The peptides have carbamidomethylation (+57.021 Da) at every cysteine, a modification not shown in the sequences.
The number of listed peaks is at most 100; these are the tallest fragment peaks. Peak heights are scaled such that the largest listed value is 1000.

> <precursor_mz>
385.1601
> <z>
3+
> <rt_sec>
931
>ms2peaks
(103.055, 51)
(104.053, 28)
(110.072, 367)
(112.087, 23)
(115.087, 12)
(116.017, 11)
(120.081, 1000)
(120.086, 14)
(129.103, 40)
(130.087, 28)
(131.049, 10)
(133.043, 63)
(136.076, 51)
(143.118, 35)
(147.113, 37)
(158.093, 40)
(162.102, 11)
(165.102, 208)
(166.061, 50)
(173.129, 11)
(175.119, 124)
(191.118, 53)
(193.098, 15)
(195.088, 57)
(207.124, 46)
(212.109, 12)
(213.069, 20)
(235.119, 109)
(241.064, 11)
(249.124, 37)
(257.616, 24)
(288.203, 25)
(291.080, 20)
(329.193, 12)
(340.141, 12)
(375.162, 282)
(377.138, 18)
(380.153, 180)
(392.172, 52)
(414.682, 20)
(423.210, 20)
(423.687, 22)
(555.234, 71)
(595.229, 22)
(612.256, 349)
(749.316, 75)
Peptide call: FCPHGYGCR
Confidence: almost certain, 99%
Modified residues: only the fixed ones; Elemental formula: C49H68N16O13S2; Calculated mass: 1152.4593 Da; Mass error: -0.7 ppm; Intensity explained: 73%; Cleavages seen: 6 of 8; Precursor neutral mass: 1152.458 Da; Termini: one end was not made by the enzyme; Stretches of unproven order: F1-C2, G7-C8
Fragment assignments:
- 175.119: y1+
- 392.172: y3+
- 555.234: y4+
- 612.256: y5+
- 749.316: y6+
- 375.162: y6++
- 423.687: y7++
- 158.093: y1-NH3+
- 595.229: y5-NH3+
- 195.088: int. HG
- 207.124: int. PH-CO
- 235.119: int. PH
- 110.072: imm(H)
- 112.087: imm(R-NH3)
- 120.081: imm(F)
- 133.043: imm(C(cam))
- 136.076: imm(Y)

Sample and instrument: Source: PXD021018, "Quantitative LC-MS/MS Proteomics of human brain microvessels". The biological source of the sample is Homo sapiens. Experimental condition: material: brain microvessels; extract: tryptic peptides (FASP). Digest: trypsin. For these measurements the instrument was Q Exactive HF and fragmentation was done by HCD.